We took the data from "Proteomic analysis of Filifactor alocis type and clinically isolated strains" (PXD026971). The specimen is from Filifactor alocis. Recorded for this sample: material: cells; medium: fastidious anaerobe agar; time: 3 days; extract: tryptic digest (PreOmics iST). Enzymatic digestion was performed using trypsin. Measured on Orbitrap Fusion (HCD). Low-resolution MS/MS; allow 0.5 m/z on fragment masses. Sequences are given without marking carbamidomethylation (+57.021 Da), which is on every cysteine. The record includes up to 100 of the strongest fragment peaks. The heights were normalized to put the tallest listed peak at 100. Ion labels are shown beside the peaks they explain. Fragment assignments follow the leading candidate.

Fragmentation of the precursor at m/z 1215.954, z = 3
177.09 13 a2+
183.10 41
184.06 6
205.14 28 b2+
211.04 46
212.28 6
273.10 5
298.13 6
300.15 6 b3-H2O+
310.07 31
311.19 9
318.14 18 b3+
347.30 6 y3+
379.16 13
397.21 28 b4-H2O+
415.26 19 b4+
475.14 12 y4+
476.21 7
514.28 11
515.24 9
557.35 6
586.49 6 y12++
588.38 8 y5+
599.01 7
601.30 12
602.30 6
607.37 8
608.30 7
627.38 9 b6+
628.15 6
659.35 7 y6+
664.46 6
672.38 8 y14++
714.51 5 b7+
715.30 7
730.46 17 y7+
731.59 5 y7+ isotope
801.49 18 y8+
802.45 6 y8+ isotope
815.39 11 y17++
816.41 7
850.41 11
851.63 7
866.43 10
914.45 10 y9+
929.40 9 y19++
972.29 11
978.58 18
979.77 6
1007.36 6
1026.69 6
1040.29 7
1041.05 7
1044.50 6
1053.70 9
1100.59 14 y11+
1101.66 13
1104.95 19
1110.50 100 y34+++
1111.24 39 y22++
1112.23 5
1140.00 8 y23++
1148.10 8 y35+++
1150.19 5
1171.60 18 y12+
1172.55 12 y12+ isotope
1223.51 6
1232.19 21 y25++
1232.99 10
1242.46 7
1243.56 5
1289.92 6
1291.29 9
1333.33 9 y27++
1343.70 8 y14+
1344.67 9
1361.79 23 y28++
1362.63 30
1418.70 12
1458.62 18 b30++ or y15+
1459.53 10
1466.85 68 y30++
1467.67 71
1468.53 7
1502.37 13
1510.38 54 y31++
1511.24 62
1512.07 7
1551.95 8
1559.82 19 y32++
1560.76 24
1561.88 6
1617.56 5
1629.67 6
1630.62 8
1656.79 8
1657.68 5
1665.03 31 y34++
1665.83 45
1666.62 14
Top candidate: GFIPIVSPIGSDGQGNSYNINGDTAAGELAAALKAEK (99%)
Modifications: none | Elemental formula: C159H253N43O55 | Theoretical neutral mass: 3644.8322 Da | Share of listed intensity explained: 47% | Bonds covered: 23 of 36 | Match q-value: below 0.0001 | Protein: Acetylglutamate kinase (argB, D6GTX9) | Organism: Filifactor alocis